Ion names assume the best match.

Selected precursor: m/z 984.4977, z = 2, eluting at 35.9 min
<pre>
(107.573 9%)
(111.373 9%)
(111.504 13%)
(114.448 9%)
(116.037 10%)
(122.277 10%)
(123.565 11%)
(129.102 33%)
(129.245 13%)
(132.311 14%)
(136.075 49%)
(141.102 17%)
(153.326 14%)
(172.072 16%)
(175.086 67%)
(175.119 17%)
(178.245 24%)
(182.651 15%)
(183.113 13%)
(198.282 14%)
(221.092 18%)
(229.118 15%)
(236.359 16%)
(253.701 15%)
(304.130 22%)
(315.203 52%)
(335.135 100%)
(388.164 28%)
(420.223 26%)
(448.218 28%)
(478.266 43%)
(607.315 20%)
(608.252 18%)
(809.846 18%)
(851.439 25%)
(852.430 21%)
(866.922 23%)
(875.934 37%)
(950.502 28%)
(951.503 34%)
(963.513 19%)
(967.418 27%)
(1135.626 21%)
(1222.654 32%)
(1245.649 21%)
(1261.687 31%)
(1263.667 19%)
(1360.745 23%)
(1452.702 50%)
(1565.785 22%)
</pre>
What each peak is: 315.203: y_3 +PAK; 478.266: y_4 +Y; 607.315: y_5 +E; 963.513: y_8 +VEK; 1261.687: y_11 +QAV; 1360.745: y_12 +V; 221.092: b_2 +YG; 335.135: b_3 +N; 448.218: b_4 +L; 608.252: b_5 +C[Carbamidomethyl]; 875.934: b_15^2; 129.102: y_1-H2O; 866.922: b_15-H2O^2; 420.223: a_4; 388.164: NLC[Carbamidomethyl] internal; 136.075: immonium Y
Match: YGNLC[Carbamidomethyl]VQAVVEKEYPAK
Confidence in the match: almost certain
Calculated monoisotopic mass: 1966.9822 Da; Error: -0.7 ppm; Precursor neutral mass: 1966.981 Da

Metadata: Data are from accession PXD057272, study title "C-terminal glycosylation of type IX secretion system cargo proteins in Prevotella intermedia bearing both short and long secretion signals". The sample was prepared from Prevotella intermedia ATCC 25611 = DSM 20706. Proteolytic enzyme: trypsin. Which instrument? Orbitrap Fusion Lumos.